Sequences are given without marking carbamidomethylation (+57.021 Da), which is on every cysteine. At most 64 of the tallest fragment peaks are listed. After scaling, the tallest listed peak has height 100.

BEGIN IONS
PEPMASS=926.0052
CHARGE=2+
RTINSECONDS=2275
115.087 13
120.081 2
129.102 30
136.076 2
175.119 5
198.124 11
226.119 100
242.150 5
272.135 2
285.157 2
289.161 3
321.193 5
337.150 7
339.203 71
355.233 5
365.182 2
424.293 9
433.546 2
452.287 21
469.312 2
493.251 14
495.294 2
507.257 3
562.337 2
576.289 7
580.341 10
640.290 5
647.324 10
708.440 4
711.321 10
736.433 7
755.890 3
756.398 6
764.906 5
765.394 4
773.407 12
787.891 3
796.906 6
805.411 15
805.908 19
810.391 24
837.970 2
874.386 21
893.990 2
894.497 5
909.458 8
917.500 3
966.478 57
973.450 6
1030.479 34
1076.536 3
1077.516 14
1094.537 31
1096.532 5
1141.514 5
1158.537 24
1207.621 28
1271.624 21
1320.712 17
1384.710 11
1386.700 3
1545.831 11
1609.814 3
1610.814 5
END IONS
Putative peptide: LKPQLLQGVYAM[+15.9949]GFNR
Conf.: very high, 99%
Precursor error: +4.6 ppm
Explained intensity: 68%
Cleavages seen: 12 of 15
Measured neutral mass: 1849.996 Da
Order not shown by the fragments: L1-K2, P3-Q4, G13-F14
Fragment assignments: 120.081 (imm. F), 136.076 (imm. Y), 175.119 (y1), 272.135 (y2-NH3), 285.157 (internal QGV), 289.161 (y2), 339.203 (internal PQL), 355.233 (internal QLL), 452.287 (internal PQLL), 493.251 (y4), 562.337 (b10-NH3^2+), 576.289 (y5-CH4SO), 580.341 (internal PQLLQ), 640.290 (y5), 647.324 (y6-CH4SO), 711.321 (y6), 773.407 (b14-NH3^2+), 796.906 (y14-NH3^2+), 805.411 (y14^2+), 805.908 (y14^2+ M+1), 810.391 (y7-CH4SO), 874.386 (y7), 909.458 (y8-CH4SO), 917.500 (prec-NH3^2+), 966.478 (y9-CH4SO), 973.450 (y8), 1030.479 (y9), 1094.537 (y10-CH4SO), 1141.514 (y10-NH3), 1158.537 (y10), 1207.621 (y11-CH4SO), 1271.624 (y11), 1320.712 (y12-CH4SO), 1384.710 (y12), 1545.831 (b14-NH3), 1609.814 (y14), 1610.814 (y14 M+1)

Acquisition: The sample was taken from Homo sapiens. The enzyme used for digestion was trypsin. The method of fragmentation was HCD.